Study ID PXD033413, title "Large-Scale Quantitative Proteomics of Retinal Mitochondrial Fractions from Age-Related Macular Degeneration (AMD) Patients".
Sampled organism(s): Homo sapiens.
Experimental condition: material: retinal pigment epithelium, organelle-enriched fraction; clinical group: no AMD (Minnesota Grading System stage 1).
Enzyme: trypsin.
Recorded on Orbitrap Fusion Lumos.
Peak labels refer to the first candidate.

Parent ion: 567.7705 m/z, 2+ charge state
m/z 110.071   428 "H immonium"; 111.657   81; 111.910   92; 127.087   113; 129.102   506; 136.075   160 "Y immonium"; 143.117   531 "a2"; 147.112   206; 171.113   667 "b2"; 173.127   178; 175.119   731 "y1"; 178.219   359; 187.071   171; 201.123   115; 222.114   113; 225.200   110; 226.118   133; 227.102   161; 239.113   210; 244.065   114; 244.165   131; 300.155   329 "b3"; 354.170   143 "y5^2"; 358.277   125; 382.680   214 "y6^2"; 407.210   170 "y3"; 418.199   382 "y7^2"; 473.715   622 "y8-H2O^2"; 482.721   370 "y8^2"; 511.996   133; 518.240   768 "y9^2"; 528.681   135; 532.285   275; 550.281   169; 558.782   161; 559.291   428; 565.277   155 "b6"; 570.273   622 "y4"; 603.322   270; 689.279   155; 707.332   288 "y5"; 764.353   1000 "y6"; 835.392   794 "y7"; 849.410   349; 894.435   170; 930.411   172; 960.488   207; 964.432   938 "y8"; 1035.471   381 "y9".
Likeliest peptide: VAEAGHYTMR
Conf.: 0.99
Elemental formula: C48H75N15O15S
Precursor error: -2.1 ppm
Protein: Platelet-derived growth factor receptor beta (PDGFRB, P09619)
Residues: 388-397
Stretches of unproven order: T8-M9